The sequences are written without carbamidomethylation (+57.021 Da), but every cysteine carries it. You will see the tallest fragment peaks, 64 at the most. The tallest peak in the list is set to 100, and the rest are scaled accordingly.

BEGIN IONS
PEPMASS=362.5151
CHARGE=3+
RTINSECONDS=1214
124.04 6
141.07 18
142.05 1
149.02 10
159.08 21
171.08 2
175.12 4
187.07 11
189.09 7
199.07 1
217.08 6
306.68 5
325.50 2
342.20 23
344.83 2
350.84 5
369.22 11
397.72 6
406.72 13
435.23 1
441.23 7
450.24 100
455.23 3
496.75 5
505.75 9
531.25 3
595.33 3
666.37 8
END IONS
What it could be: {"GESEASRPPR": "near certain, 99%"}
Mods: none
Monoisotopic mass: 1084.5261 Da
Intensity explained: 80%
Bonds covered: 6 of 9
Precursor neutral mass: 1084.523 Da
Stretches of unproven order: G1-E2, S6-R7
Labelled peaks:
159.08 a2
175.12 y1
187.07 b2
189.09 int. ES-CO
199.07 int. ES-H2O
217.08 int. ES
306.68 y5++
342.20 y6++
369.22 y3
397.72 y7-H2O++
406.72 y7++
441.23 y8-H2O++
450.24 y8++
505.75 y9-H2O++
595.33 y5-NH3
666.37 y6-NH3

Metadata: The specimen is from Homo sapiens. The fragments were produced by HCD.